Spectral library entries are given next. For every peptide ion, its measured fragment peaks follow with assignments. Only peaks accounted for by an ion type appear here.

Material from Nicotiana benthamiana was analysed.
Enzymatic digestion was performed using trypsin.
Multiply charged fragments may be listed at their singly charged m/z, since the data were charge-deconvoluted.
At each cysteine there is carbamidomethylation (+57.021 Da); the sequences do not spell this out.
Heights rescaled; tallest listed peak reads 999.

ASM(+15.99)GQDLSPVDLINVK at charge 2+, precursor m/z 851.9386
129.102[111] [y1-H2O]  130.087[141] [y1-NH3]  147.113[310] [y1]
360.224[330] [y3]  473.309[143] [y4]  586.393[163] [y5]
606.220[133] [b6]  701.420[143] [y6]  719.304[107] [b7]
897.541[999] [y8]  984.573[920] [y9]  1097.657[294] [y10]
1212.685[440] [y11]  1397.765[259] [y13]
Certainty: 0.99

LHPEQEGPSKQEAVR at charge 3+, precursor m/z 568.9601
101.071[16] [immonium Q]  110.072[149] [immonium H]  175.119[61] [y1]
199.108[34] [internal-PE-CO]  223.155[179] [a2]  227.102[63] [internal-PE]
240.098[11] [internal-EQ-H2O]  251.150[617] [b2]  258.108[22] [internal-EQ]
345.224[38] [y3]  355.161[69] [internal-PEQ]  474.267[28] [y4]
484.204[57] [internal-PEQE]  541.225[12] [internal-PEQEG]  602.326[66] [y5]
605.812[24] [y11-H2O++]  730.420[20] [y6]  817.452[19] [y7]
914.505[87] [y8]  971.527[196] [y9]  1100.570[72] [y10]
1211.602[71] [y11-NH3]  1228.628[116] [y11]  1339.658[21] [y12-H2O]
1357.672[48] [y12]  1436.704[60] [y13-H2O]  1454.724[999] [y13]
1591.783[46] [y14]  1704.870[13] [precursor]
Certainty: 0.99

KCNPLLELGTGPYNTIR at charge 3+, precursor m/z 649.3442
102.055[141] [immonium E]  136.076[70] [immonium Y]  155.081[34] [internal-GP]
159.076[69] [internal-GT]  171.113[38] [internal-LG]  175.119[188] [y1]
215.139[86] [internal-TI]  243.134[125] [internal-LE]  288.203[39] [y2]
389.250[64] [y3]  403.176[120] [b3]  453.270[41] [internal-PLLE]
500.229[93] [b4]  503.293[150] [y4]  585.317[58] [a5]
596.286[36] [b5-NH3]  613.313[386] [b5]  666.357[161] [y5]
726.397[283] [b6]  763.409[999] [y6]  820.432[641] [y7]
855.439[763] [b7]  903.468[39] [y8-H2O]  921.478[278] [y8]
960.490[501] [y9-H2O]  968.524[66] [b8]  978.500[633] [y9]
1025.546[63] [b9]  1073.574[201] [y10-H2O]  1091.583[109] [y10]
1202.616[80] [y11-H2O]  1220.627[50] [y11]
Certainty: 0.99